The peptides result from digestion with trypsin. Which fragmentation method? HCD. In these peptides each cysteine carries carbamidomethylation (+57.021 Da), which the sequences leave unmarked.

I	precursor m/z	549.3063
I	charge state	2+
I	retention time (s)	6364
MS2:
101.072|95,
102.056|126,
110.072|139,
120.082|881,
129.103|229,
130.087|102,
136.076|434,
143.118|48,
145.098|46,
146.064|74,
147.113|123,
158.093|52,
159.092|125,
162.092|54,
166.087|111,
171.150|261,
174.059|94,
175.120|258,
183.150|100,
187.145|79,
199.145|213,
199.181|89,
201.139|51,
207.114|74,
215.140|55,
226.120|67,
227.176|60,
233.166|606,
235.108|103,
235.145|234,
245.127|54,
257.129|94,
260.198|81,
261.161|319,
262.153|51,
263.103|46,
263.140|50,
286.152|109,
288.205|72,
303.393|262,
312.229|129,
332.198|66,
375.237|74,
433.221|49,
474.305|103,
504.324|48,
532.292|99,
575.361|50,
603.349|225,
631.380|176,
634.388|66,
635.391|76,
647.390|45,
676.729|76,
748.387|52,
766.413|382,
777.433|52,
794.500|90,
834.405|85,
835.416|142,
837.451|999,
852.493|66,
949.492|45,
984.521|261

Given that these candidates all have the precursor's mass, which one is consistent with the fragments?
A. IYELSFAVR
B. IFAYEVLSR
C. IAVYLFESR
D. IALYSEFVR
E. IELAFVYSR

B, peptide IFAYEVLSR. Per candidate, the matched b and y ions number 2 for A, 10 for B, 3 for C, 2 for D and 3 for E.

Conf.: 0.99
Peak identities: 102.056 -> imm E; 120.082 -> imm F; 136.076 -> imm Y; 158.093 -> y1-NH3; 175.120 -> y1; 207.114 -> internal-AY-CO; 233.166 -> a2; 235.108 -> internal-AY; 245.127 -> y2-NH3; 261.161 -> b2; 262.153 -> y2; 332.198 -> b3; 375.237 -> y3; 474.305 -> y4; 603.349 -> y5; 766.413 -> y6; 837.451 -> y7; 984.521 -> y8